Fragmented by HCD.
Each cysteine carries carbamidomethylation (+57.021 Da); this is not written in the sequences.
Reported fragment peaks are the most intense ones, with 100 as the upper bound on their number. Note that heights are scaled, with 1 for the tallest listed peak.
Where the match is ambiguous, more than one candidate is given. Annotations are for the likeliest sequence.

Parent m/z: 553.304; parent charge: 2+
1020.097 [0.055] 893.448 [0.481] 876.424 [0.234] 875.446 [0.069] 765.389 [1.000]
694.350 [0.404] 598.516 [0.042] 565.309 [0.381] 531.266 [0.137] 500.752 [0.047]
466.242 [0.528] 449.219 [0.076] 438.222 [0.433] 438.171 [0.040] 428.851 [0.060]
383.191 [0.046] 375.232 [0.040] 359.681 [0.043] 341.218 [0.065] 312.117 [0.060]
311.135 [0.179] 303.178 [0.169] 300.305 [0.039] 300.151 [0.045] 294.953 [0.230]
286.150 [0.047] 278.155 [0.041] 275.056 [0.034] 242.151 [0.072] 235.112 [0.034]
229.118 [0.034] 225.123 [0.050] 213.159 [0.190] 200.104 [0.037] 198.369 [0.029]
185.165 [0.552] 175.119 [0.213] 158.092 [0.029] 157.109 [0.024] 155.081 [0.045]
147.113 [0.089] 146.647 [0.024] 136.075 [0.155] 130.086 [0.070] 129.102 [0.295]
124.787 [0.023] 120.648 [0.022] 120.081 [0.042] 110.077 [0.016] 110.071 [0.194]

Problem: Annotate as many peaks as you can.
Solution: 765.389 (y7+) | 185.165 (a2+) | 466.242 (y4+) | 893.448 (y8+) | 438.222 (y8-H2O++) | 694.350 (y6+) | 565.309 (y5+) | 876.424 (y8-NH3+) | 175.119 (y1+) | 213.159 (b2+) | 303.178 (y3+) | 136.075 (immonium Y) | 449.219 (y4-NH3+) | 242.151 (internal-LQ) | 341.218 (b3+) | 286.150 (y3-NH3+) | 200.104 (internal-QA) | 229.118 (internal-EV) | 158.092 (y1-NH3+) | 157.109 (y1-H2O+)

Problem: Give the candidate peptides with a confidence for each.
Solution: VLQAEVYGAR, very high

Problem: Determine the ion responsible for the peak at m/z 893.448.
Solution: The peak at m/z 893.448 is the ion y8+, which here means the last 8 residues (QAEVYGAR), charge 1+.

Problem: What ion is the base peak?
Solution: Ion: y7+. m/z: 765.389. Corresponds to the last 7 residues (AEVYGAR), charge 1+.

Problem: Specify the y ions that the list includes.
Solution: y1, y3, y4, y5, y6, y7 and y8.

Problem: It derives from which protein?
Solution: Golgi-associated PDZ and coiled-coil motif-containing protein (GOPC, Q9HD26), residues 195 to 204.